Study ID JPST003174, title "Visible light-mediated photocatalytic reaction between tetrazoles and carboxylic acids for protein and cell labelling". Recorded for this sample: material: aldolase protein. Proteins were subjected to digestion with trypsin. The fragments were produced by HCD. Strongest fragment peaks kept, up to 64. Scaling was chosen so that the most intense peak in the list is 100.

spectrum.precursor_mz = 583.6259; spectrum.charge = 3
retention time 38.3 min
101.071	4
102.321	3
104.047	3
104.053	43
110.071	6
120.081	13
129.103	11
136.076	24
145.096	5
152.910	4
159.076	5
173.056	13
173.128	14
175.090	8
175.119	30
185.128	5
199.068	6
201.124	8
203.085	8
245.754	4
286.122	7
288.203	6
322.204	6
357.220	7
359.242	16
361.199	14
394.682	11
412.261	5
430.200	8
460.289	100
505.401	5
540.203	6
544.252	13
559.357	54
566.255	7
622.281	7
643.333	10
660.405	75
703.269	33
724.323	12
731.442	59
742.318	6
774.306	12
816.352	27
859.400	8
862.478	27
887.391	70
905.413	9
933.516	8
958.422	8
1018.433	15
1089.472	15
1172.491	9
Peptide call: YSH(+57.02)EEIAMATVTALR (less likely, 30%); YSHEE(+57.02)IAMATVTALR (less likely, 15%); YSHE(+57.02)EIAMATVTALR (less likely, 15%); (+57.02)-YSHEEIAMATVTALR (less likely, 10%)
The doubt is over which residue is modified.
Measured neutral mass: 1747.856 Da
Assigned peaks (first sequence):
immonium M	104.053
immonium H	110.071
immonium Y	136.076
int(TV-28)	173.128
int(AM-28)	175.090
y1	175.119
int(IA)	185.128
int(TV)	201.124
int(AM)	203.085
y2	288.203
y7-18(2+)	357.220
y3	359.242
y4	460.289
int(SH(+57.02)EE)	540.203
y5	559.357
int(H(+57.02)EEI)	566.255
y6	660.405
b5	703.269
y7	731.442
b6	816.352
a7	859.400
y8	862.478
b7	887.391
y9	933.516
b8	1018.433
b9	1089.472